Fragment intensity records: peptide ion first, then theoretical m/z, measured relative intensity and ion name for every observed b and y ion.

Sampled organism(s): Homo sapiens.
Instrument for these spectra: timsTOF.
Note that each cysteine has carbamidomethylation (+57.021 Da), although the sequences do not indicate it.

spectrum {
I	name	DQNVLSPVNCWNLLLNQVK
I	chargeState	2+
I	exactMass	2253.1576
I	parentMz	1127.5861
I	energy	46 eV
  mass=1684.884;height=23 "y14"
  mass=1597.852;height=62 "y13"
  mass=1401.731;height=46 "y11"
  mass=1287.688;height=21 "y10"
  mass=1127.515;height=34 "b10"
  mass=967.484;height=23 "b9"
  mass=941.578;height=26 "y8"
  mass=853.441;height=50 "b8"
  mass=827.535;height=34 "y7"
  mass=714.451;height=70 "y6"
  mass=657.320;height=44 "b6"
  mass=601.367;height=31 "y5"
  mass=570.288;height=89 "b5"
  mass=488.283;height=66 "y4"
  mass=457.204;height=37 "b4"
  mass=374.240;height=36 "y3"
  mass=358.136;height=100 "b3"
  mass=244.093;height=89 "b2"
}

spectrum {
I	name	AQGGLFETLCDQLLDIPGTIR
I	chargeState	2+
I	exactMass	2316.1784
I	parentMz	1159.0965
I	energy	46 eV
  mass=1433.673;height=43 "b13"
  mass=1320.589;height=34 "b12"
  mass=1240.690;height=96 "y11"
  mass=884.520;height=31 "y8"
  mass=804.389;height=51 "b8"
  mass=771.436;height=82 "y7"
  mass=703.341;height=96 "b7"
  mass=656.409;height=50 "y6"
  mass=543.325;height=83 "y5"
  mass=446.272;height=40 "y4"
  mass=427.230;height=100 "b5"
}

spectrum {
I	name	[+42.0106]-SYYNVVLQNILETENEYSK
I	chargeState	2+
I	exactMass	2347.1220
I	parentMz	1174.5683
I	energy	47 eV
  mass=1679.849;height=33 "y14"
  mass=1580.780;height=39 "y13"
  mass=1349.710;height=49 "b11"
  mass=1123.542;height=98 "b9"
  mass=1009.499;height=63 "b8"
  mass=999.427;height=18 "y8"
  mass=881.440;height=50 "b7"
  mass=870.384;height=70 "y7"
  mass=769.336;height=100 "y6"
  mass=768.356;height=30 "b6"
  mass=640.294;height=76 "y5"
  mass=570.219;height=64 "b4"
}

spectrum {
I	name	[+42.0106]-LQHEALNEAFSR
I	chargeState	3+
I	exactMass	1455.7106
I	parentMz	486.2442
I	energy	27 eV
  mass=977.469;height=10 "b8"
  mass=836.426;height=11 "y7"
  mass=734.383;height=6 "b6"
  mass=723.342;height=14 "y6"
  mass=651.315;height=29 "y11^2"
  mass=621.299;height=100 "b5"
  mass=609.299;height=22 "y5"
  mass=587.286;height=19 "y10^2"
  mass=489.238;height=23 "b8^2"
  mass=480.257;height=13 "y4"
  mass=418.717;height=20 "y7^2"
  mass=409.219;height=7 "y3"
  mass=311.153;height=23 "b5^2"
}

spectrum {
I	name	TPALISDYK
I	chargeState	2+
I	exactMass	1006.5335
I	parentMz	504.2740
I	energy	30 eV
  mass=906.493;height=25 "y8"
  mass=861.435;height=64 "b8"
  mass=809.440;height=100 "y7"
  mass=738.403;height=63 "y6"
  mass=698.372;height=56 "b7"
  mass=625.319;height=99 "y5"
  mass=512.235;height=76 "y4"
  mass=496.313;height=73 "b5"
  mass=425.203;height=39 "y3"
  mass=383.229;height=65 "b4"
  mass=310.176;height=76 "y2"
  mass=270.145;height=52 "b3"
}

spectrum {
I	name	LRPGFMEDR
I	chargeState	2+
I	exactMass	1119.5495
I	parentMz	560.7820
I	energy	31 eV
  mass=1007.473;height=29 "y8"
  mass=946.445;height=21 "b8"
  mass=851.372;height=42 "y7"
  mass=831.418;height=39 "b7"
  mass=754.319;height=62 "y6"
  mass=702.376;height=54 "b6"
  mass=697.297;height=57 "y5"
  mass=571.335;height=71 "b5"
  mass=550.229;height=25 "y4"
  mass=419.188;height=33 "y3"
  mass=290.146;height=31 "y2"
  mass=270.192;height=100 "b2"
}

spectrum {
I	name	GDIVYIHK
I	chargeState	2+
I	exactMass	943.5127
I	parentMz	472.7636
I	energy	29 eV
  mass=798.414;height=11 "b7"
  mass=772.472;height=20 "y6"
  mass=661.356;height=17 "b6"
  mass=659.388;height=52 "y5"
  mass=560.319;height=100 "y4"
  mass=397.256;height=29 "y3"
  mass=385.208;height=25 "b4"
  mass=286.140;height=19 "b3"
  mass=284.172;height=66 "y2"
}

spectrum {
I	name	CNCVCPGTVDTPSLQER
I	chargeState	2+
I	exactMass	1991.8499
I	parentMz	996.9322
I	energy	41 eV
  mass=1459.685;height=58 "y13"
  mass=1299.654;height=30 "y12"
  mass=1264.475;height=44 "b11"
  mass=1202.601;height=56 "y11"
  mass=1163.428;height=52 "b10"
  mass=1145.580;height=32 "y10"
  mass=1048.401;height=47 "b9"
  mass=1044.532;height=59 "y9"
  mass=945.464;height=100 "y8"
  mass=848.285;height=52 "b7"
  mass=830.437;height=68 "y7"
  mass=729.389;height=72 "y6"
  mass=694.211;height=98 "b5"
  mass=632.336;height=96 "y5"
  mass=534.180;height=89 "b4"
  mass=435.112;height=31 "b3"
  mass=432.220;height=61 "y3"
}

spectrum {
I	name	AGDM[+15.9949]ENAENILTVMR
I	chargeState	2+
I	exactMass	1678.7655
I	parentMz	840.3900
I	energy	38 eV
  mass=1551.714;height=24 "y13"
  mass=1289.652;height=40 "y11"
  mass=1275.552;height=43 "b12"
  mass=1174.505;height=32 "b11"
  mass=1160.609;height=54 "y10"
  mass=1061.420;height=50 "b10"
  mass=1046.566;height=37 "y9"
  mass=975.529;height=46 "y8"
  mass=846.487;height=69 "y7"
  mass=834.293;height=71 "b8"
  mass=732.444;height=44 "y6"
  mass=705.251;height=29 "b7"
  mass=619.360;height=26 "y5"
  mass=520.171;height=51 "b5"
  mass=506.276;height=100 "y4"
  mass=405.228;height=75 "y3"
  mass=391.128;height=36 "b4"
  mass=306.159;height=19 "y2"
}